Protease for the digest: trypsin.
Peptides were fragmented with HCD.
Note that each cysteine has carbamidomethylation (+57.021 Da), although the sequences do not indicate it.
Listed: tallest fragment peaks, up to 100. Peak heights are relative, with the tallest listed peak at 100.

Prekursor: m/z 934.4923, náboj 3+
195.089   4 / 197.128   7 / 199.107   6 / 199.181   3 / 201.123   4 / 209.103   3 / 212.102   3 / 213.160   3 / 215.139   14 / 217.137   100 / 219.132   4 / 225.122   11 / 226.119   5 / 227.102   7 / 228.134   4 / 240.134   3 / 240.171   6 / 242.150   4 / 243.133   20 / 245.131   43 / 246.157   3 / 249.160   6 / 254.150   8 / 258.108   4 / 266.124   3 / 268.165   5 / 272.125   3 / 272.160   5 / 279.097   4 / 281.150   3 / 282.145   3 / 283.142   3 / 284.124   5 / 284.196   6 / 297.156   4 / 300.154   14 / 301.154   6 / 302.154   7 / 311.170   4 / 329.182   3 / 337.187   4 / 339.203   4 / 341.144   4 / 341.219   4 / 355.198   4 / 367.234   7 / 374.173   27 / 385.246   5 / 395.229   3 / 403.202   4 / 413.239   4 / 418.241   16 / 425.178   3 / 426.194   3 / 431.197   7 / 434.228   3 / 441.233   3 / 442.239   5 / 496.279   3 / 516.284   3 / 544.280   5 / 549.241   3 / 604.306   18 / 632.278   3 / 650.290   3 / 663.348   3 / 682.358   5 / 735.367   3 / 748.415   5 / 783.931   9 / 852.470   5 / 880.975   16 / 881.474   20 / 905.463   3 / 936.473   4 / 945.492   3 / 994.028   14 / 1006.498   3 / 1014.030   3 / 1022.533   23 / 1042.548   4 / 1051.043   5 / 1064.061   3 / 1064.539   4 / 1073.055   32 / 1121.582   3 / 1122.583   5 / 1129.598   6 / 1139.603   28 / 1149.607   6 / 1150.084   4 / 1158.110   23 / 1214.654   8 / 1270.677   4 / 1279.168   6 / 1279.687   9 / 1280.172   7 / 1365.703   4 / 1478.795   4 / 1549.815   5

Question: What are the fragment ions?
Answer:
ion	m/z
a2	217.137
b2	245.131
y21 2+	1073.055
y11	1139.603
b3	374.173
y23 2+	1158.110
y20 2+	1022.533
internal IE	243.133
y17 2+ 13C	881.474
y6	604.306
y17 2+	880.975
y4	418.241
internal IT	215.139
internal ELG	300.154
y19 2+	994.028
internal IE-H2O	225.122
y15 2+	783.931
y24 2+	1214.654
internal GIT-H2O	254.150
internal PV	197.128
internal PE	227.102
internal PE-CO	199.107
internal LGI	284.196
y23-NH3 2+	1149.607
y22 2+	1129.598
y25 2+	1279.168
y16 2+	852.470
y14 2+	748.415
internal GPE	284.124
internal LGIT	385.246
internal GIT	272.160
y11-NH3	1122.583
b5	544.280
y13-NH3	1365.703
internal IELG	413.239
y14-NH3	1478.795
y21-NH3 2+	1064.539
internal GH	195.089
internal GPEG	341.144
internal LS	201.123
y10	1042.548
internal GEA	258.108
internal VL	213.160
internal ELG-H2O	282.145
y21-H2O 2+	1064.061
y2	246.157
y20-NH3 2+	1014.030
internal HA	209.103
internal GHA	266.124
y9	945.492
internal PVLEG	496.279
y11-H2O	1121.582
internal GITG	329.182
a5	516.284

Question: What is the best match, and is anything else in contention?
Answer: {"MIELGITGPEGHALSRPPVLEGEATAR": "99%"}

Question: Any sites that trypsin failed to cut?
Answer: No.

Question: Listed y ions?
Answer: y2, y4, y6, y9, y10, y11, y14, y15, y16, y17, y19, y20, y21, y22, y23, y24 and y25.

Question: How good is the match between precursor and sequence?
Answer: The calculated m/z equals 934.4920; accordingly, the error equals +0.3 ppm.